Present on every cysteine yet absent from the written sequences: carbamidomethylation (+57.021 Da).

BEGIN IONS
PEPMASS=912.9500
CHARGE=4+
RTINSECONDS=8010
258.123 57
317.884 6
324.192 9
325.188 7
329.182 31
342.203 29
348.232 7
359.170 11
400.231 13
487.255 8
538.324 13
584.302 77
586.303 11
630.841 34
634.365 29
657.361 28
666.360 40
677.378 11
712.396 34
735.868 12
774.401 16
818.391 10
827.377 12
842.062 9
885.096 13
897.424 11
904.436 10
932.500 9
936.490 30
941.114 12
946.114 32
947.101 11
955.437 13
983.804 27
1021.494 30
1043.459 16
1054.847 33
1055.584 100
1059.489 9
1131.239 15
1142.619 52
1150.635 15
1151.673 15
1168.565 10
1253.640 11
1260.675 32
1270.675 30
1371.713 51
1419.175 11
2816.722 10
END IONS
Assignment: AWTQVLLGQAEDKAEVDMDTDAPQVSHKPGGEPK selected as M+1
Certainty: probable, 90%
Mods: none
Elemental formula: C157H247N43O55S
Monoisotopic mass: 3646.7573 Da
Intensity explained: 48%
Cleavages seen: 14 of 33
Source protein: Cytoplasmic dynein 1 heavy chain 1 (DYNC1H1, Q14204)
Protein positions: 921-954
Observed mass: 3647.771 Da (M+1 peak)
Residues whose order the peaks leave open: A1-W2, Q4-V5, G8-D12, K13-D17, M18-D19, T20-D21, P23-V25, S26-H27, G30-K34
Annotation:
- 258.123: b(2)
- 325.188: internal-PQV
- 329.182: internal-TQV
- 359.170: b(3)
- 487.255: y(5)
- 584.302: y(6)
- 586.303: b(5)
- 630.841: y(12)^2+
- 657.361: y(13)-H2O^2+
- 666.360: y(13)^2+
- 677.378: internal-PQVSHK
- 712.396: y(7)
- 774.401: y(15)^2+
- 897.424: y(17)^2+
- 936.490: y(9)
- 946.114: y(27)^3+
- 983.804: y(28)^3+
- 1021.494: y(29)^3+
- 1168.565: y(22)^2+
- 1260.675: y(12)

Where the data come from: The sample was sourced from Homo sapiens. Protease: trypsin. Which fragmentation method? HCD.